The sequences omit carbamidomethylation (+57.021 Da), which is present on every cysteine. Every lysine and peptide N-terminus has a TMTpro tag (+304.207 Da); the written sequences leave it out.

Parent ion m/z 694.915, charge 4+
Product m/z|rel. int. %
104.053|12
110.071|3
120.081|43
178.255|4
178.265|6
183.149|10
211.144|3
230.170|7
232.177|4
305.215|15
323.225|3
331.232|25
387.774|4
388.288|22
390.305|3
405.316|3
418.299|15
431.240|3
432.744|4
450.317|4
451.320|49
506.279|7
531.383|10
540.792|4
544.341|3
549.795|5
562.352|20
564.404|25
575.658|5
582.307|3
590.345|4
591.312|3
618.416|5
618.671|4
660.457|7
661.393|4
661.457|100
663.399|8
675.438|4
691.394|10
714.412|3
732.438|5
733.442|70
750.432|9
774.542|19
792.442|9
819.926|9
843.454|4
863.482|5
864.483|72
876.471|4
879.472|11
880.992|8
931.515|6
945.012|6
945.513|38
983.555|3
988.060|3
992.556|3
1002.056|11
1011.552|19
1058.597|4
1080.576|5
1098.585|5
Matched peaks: y1 +K at 451.320, y2 +L at 564.404, y3 +P at 661.457, y3(2+) at 331.232, y4 +L at 774.542, y4(2+) at 387.774, b1 +I at 418.299, b2 +L at 531.383, b3 +S at 618.416, b4 +D at 733.442, b5 +M at 864.483, b6 +F at 1011.552, b7 +S at 1098.585, b10(2+) +TEK at 880.992, b11(2+) +E at 945.513, b12(2+) +I at 1002.056, b13(2+) +L at 1058.597, b7-H2O at 1080.576, a1 at 390.305, a6 at 983.555, int. LP-CO at 183.149, int. LP at 211.144, int. EK-H2O at 544.341, int. EK at 562.352, int. TEK at 663.399, int. KEI at 675.438, int. EKE at 691.394, int. STEK at 750.432, int. TEKE at 792.442, immonium M at 104.053, immonium F at 120.081, cleaved tag at 305.215
Peptide call: ILSDMFSTEKEILPLK
Confidence: very high
Molecular formula: C109[13C]21H217N21[15N]6O35S
Calculated monoisotopic mass: 2775.6278 Da
Share of listed intensity explained: 79%
Cleavages seen: 13 of 15
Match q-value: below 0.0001
From protein: Carboxylesterase 1C (Ces1c, P23953)
Location: 96-111
Precursor neutral mass: 2775.631 Da
Order taken from the database: T8-K10

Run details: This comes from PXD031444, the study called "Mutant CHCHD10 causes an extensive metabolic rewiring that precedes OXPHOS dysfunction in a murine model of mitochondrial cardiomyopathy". The sample derives from Mus musculus. Recorded for this sample: material: heart. Proteolytic enzyme: trypsin. MS/MS on Orbitrap Fusion Lumos, fragmentation by HCD.